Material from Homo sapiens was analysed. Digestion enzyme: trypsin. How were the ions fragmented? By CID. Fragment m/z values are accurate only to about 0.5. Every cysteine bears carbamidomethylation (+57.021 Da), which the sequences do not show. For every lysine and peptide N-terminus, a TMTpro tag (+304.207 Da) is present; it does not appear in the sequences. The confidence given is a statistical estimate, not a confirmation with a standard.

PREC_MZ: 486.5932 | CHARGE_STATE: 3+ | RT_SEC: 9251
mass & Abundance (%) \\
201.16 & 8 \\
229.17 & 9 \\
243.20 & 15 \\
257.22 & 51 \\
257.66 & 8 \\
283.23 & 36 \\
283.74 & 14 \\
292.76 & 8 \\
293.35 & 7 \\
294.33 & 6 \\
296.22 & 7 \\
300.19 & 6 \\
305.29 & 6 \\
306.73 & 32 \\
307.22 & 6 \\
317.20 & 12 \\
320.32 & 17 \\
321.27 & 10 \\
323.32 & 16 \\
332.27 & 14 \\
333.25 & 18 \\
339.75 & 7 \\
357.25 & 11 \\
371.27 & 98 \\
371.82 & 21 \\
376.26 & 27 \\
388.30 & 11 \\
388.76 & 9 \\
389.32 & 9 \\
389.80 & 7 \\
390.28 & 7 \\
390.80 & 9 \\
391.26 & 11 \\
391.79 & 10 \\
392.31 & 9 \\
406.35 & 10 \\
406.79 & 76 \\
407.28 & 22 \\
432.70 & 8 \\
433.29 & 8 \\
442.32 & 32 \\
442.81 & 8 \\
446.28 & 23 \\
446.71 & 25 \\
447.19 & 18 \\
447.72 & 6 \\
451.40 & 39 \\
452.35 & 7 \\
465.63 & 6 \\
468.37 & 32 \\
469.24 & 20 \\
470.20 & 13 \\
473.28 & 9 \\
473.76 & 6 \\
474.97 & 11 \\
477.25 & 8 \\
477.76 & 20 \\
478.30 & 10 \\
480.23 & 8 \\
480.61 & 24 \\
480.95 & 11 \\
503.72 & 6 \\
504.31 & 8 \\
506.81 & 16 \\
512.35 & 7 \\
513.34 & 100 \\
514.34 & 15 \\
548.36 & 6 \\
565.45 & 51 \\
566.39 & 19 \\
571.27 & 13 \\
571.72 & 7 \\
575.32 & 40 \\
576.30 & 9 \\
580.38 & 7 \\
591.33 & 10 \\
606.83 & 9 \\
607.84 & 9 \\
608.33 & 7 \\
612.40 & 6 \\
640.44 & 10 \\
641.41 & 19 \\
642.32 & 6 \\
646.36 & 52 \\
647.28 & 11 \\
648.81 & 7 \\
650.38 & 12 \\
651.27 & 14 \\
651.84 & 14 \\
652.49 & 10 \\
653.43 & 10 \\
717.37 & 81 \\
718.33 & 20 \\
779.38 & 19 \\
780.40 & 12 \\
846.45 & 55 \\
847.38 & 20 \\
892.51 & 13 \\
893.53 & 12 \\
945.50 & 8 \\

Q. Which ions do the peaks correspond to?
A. y3+ +AAR 317.20; y4+ +E 446.28; y5+ +E 575.32; y6+ +A 646.36; y7+ +A 717.37; y8+ +E 846.45; y9+ +V 945.50; y9++ 473.28; b1+ +A 376.26; b2+ +H 513.34; b2++ 257.22; b3+ +V 612.40; b3++ 306.73; b4++ +E 371.27; b5++ +A 406.79; b6++ +A 442.32; b7++ +E 506.81; b8++ +E 571.27; b9++ +A 606.83; y2-NH3+ 229.17; y3-NH3+ 300.19; precursor-H2O+++ 480.95; b2+ iso1 514.34; y5+ iso1 576.30; y6+ iso1 647.28; y7+ iso1 718.33; y8+ iso1 847.38

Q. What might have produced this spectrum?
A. AHVEAAEEAAR 0.99

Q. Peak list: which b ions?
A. b1, b2, b3, b4, b5, b6, b7, b8 and b9.

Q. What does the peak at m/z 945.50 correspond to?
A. m/z 945.50 corresponds to y9+, i.e. the last 9 residues (VEAAEEAAR), charge 1+.